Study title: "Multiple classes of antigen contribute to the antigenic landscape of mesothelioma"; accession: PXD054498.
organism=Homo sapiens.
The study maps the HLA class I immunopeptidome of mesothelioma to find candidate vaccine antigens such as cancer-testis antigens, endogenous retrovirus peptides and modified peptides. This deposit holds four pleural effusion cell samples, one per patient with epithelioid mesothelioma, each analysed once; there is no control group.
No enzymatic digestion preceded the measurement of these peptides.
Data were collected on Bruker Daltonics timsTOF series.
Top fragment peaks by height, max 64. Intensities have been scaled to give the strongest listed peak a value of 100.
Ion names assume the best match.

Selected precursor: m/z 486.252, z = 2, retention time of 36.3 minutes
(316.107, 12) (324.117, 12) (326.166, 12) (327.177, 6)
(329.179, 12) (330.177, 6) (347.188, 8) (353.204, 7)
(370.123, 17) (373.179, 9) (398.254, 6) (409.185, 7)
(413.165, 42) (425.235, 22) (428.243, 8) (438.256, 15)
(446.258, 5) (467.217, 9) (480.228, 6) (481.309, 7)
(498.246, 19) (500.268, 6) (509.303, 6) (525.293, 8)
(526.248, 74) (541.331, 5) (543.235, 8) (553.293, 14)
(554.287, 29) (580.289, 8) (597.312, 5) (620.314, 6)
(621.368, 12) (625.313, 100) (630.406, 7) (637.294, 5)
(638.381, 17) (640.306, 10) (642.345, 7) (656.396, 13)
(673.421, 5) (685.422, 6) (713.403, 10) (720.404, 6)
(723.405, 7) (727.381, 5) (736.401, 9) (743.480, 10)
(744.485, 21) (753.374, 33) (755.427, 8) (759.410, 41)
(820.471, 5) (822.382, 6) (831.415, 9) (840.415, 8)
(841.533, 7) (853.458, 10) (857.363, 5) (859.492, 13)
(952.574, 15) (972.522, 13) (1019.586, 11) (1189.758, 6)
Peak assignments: y(3) +QSL = 347.188; y(4) +V = 446.258; y(6) +PL = 656.396; b(3) +AED = 316.107; b(4) +P = 413.165; b(5) +L = 526.248; b(6) +V = 625.313; b(7) +Q = 753.374; b(8) +S = 840.415; y(3)-H2O = 329.179; y(4)-H2O = 428.243; y(5)-H2O = 541.331; y(6)-H2O = 638.381; b(8)-H2O = 822.382; a(5) = 498.246; a(6) = 597.312; int(DPL) = 326.166; int(DPLV) = 425.235; int(PLVQS) = 525.293; y(3)-H2O 13C = 330.177
Ranked matches:
- AEDPLVQSL, firm, 99%
Molecular formula: C42H70N10O16
Matched intensity: 49%
Bonds covered: 6 of 8
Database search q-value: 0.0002
Organism: Homo sapiens
Measured neutral mass: 970.489 Da
Residues whose order the peaks leave open: A1-D3